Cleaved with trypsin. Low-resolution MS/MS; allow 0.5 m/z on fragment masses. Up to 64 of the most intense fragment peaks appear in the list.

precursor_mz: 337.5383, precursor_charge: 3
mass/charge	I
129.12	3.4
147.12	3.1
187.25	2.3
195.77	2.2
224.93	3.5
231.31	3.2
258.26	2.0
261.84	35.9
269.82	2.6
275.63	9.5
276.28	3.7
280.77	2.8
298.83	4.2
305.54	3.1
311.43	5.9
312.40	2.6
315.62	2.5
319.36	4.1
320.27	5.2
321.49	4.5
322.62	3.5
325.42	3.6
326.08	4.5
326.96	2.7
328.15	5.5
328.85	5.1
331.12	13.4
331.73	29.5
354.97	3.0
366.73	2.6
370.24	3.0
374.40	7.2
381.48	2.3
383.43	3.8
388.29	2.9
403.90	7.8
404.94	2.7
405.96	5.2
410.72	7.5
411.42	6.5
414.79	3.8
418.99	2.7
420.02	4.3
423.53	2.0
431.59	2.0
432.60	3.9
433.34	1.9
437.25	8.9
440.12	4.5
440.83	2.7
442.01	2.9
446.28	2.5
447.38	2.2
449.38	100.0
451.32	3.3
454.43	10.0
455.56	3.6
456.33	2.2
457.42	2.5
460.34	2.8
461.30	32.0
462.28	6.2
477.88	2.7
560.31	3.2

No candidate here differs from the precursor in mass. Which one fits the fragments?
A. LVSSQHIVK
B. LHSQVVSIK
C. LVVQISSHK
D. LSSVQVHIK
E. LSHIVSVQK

Option E.

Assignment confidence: near certain
What each peak is:
* 449.38 = y8^2
* 461.30 = y4
* 331.73 = prec-18^3
* 275.63 = b5^2 or y2
* 374.40 = y3
* 462.28 = y4 isotope
* 451.32 = b4